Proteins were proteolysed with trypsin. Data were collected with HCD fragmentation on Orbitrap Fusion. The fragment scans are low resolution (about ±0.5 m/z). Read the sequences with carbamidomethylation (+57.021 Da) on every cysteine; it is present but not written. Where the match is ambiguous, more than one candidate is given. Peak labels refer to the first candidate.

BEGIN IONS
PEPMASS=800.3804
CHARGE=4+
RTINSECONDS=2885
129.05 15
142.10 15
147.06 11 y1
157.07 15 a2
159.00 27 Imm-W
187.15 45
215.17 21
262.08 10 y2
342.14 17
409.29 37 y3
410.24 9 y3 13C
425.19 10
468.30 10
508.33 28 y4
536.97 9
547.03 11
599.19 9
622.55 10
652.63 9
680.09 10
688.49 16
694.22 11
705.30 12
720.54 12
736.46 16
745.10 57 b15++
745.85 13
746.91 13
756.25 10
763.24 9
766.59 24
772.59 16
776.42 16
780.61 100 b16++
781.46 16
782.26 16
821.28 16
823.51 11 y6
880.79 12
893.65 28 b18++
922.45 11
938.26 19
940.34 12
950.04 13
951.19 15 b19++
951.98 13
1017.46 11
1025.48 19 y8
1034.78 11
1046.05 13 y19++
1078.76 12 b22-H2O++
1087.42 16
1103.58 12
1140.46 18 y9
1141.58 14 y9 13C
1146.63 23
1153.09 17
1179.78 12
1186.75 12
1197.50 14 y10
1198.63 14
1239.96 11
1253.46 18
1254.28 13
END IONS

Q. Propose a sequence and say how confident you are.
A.
1. AITQGNKAPARPAPDAPEDTGDSDEWVFDK (99%)

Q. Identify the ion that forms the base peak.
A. The peak at m/z 780.61 comes from b16++, that is, the first 16 residues (AITQGNKAPARPAPDA), charge 2+.

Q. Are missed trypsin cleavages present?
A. 1; cleavage was missed after K7.

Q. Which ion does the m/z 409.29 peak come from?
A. What appears at m/z 409.29 is y3, namely the last 3 residues (FDK), charge 1+.